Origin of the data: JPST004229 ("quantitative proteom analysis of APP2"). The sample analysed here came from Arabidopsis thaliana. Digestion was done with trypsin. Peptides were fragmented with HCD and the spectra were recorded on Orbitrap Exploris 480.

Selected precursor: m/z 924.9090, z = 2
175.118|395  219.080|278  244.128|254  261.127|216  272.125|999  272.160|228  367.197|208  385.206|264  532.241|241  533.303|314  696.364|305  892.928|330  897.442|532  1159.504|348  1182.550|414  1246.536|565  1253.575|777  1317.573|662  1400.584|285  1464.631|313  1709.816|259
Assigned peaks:
175.118  y1
219.080  internal M[+15.9949]A
244.128  a3
261.127  internal LM[+15.9949]
272.125  b3
367.197  b4-H2O
385.206  b4
532.241  b5
533.303  y5
696.364  y6
897.442  y9
1159.504  y11
1246.536  y12
1253.575  y13-CH4SO
1317.573  y13
Best match: DGVLM[+15.9949]ASDM[+15.9949]GGSYGSTLR
Certainty: 0.99
Lower-ranked matches: n/a
Mods: oxidation on M5 and oxidation on M9; Elemental formula: C74H121N21O30S2; Calculated monoisotopic mass: 1847.8030 Da; Cleavages seen: 9 of 17; Precursor neutral mass: 1847.803 Da; Order not shown by the fragments: D1-V3, D8-M9, G10-S12, G14-L17